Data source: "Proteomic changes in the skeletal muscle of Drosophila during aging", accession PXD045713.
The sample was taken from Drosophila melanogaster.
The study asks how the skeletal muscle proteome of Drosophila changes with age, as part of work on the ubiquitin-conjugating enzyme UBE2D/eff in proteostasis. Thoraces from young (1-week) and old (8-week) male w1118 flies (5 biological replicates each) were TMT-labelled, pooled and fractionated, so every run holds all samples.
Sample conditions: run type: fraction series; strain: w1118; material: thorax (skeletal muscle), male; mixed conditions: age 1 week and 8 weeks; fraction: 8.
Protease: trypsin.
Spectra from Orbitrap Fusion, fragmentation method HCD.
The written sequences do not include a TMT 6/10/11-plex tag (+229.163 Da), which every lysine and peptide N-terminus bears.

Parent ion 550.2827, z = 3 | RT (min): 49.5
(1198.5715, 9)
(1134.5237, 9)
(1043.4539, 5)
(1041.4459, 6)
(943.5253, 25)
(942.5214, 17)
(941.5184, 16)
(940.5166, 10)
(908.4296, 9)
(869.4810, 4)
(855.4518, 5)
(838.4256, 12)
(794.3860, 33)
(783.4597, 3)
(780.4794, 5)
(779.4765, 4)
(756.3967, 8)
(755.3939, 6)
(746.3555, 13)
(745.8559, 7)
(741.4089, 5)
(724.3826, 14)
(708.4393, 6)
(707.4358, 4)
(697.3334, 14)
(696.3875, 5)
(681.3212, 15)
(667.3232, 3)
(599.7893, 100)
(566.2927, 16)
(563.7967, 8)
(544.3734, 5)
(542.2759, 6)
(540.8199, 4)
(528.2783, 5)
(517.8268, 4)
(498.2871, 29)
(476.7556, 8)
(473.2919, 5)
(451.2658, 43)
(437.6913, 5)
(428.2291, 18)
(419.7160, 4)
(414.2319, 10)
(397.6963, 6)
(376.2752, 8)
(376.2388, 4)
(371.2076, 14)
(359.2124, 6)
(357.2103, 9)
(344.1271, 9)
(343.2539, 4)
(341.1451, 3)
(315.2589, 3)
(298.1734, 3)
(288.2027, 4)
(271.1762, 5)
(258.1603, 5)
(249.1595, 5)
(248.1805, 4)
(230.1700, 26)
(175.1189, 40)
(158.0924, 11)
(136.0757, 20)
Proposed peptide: ERPENPMDYIR
ID confidence: 99%
Molecular formula: C68[13C]4H114N19[15N]O22S; Calculated mass: 1647.8242 Da; Share of listed intensity explained: 68%; Backbone bonds with an ion: 9 of 10; From protein: c-Myc-binding protein homolog (CG17202, Q9VG76); Location: 36-46; Neutral mass: 1647.826 Da; Order not fixed by the main ion series: P3-E4
What each peak is:
136.0757	Imm-Y
158.0924	y1-NH3
175.1189	y1
230.1700	tag ion
258.1603	b2 2+
271.1762	y2-NH3
288.2027	y2
298.1734	b3-NH3 2+
341.1451	internal-PEN
344.1271	internal-PMD
359.2124	b1
371.2076	b4 2+
397.6963	y6 2+
419.7160	b5-NH3 2+
428.2291	b5 2+
451.2658	y3
476.7556	b6 2+
498.2871	b2-NH3
542.2759	b7 2+
566.2927	y4
599.7893	b8 2+
681.3212	b9 2+
697.3334	y5
724.3826	b4-NH3
741.4089	b4
794.3860	y6
838.4256	b5-NH3
855.4518	b5
908.4296	y7
1134.5237	y9
1198.5715	b8